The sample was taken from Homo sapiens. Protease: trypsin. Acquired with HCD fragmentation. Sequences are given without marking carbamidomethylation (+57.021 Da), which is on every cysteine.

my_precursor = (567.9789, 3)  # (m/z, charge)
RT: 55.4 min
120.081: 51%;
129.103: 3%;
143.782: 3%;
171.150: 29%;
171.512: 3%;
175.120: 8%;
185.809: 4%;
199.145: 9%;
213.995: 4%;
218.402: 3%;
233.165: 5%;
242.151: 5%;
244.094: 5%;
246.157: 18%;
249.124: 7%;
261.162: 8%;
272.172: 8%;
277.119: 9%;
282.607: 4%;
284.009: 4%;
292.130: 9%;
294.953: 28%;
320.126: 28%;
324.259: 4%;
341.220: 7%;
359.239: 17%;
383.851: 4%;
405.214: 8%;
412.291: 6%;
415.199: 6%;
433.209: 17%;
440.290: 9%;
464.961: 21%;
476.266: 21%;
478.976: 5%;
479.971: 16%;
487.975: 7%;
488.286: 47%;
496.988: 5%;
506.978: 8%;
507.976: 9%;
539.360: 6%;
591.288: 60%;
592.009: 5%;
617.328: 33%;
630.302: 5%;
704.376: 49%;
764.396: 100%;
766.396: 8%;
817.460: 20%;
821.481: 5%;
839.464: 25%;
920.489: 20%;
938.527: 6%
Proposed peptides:
1. VVGALVDQGVFEELAR (99%)
Modified residues: none; Elemental formula: C76H124N20O24; Theoretical neutral mass: 1700.9097 Da; Share of listed intensity explained: 53%; Bonds covered: 11 of 15; Organism: Homo sapiens; Order not fixed by the main ion series: G3-L5, D7-Q8
Peak identities:
imm(F) 120.081
a2 171.150
y1 175.120
b2 199.145
int. GAL 242.151
int. DQ 244.094
y2 246.157
int. FE-28 249.124
int. FE 277.119
int. VGAL 341.220
y3 359.239
a5 412.291
int. GVFE 433.209
b5 440.290
y4 488.286
b6 539.360
y5 617.328
y6 764.396
b9 839.464
y8 920.489
b10 938.527